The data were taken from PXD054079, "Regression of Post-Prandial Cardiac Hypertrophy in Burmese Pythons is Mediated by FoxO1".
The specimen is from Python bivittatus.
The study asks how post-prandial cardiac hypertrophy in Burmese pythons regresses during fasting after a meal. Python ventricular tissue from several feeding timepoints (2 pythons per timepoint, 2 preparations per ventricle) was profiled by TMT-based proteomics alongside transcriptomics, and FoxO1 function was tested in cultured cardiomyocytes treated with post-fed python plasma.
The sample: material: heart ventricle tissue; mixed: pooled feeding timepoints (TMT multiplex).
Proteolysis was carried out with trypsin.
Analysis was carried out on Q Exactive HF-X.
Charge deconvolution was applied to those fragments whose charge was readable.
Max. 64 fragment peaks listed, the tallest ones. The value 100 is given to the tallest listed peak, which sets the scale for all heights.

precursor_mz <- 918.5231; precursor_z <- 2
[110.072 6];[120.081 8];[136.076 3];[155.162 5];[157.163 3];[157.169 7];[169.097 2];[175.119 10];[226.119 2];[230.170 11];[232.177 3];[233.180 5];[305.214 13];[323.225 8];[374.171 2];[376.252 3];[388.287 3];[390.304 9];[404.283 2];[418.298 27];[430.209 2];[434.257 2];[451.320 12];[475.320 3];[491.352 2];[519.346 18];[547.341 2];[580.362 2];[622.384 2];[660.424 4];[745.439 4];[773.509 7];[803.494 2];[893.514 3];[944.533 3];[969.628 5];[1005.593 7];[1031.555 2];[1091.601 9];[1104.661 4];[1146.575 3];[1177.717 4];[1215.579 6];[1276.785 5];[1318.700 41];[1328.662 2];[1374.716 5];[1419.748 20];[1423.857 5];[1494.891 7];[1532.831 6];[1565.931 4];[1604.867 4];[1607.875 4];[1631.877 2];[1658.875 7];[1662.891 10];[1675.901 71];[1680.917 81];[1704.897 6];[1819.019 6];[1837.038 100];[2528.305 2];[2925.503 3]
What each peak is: 175.12 = y1, 944.53 = y8, 1091.60 = y9, 418.30 = b1, 519.35 = b2, 745.44 = b4, 1005.59 = b6, 1104.66 = b7, 390.30 = a1, 491.35 = a2, 120.08 = immonium F, 305.21 = intact tag
What it could be:
* [TMTpro]-LTPEFLVNC[Carbamidomethyl]GLLR	0.99
Elemental formula: C77[13C]7H139N19[15N]2O22S
Intensity explained: 18%
Cleavages seen: 7 of 12
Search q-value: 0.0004
Species: Python bivittatus
Order taken from the database: P3-E4, N8-L12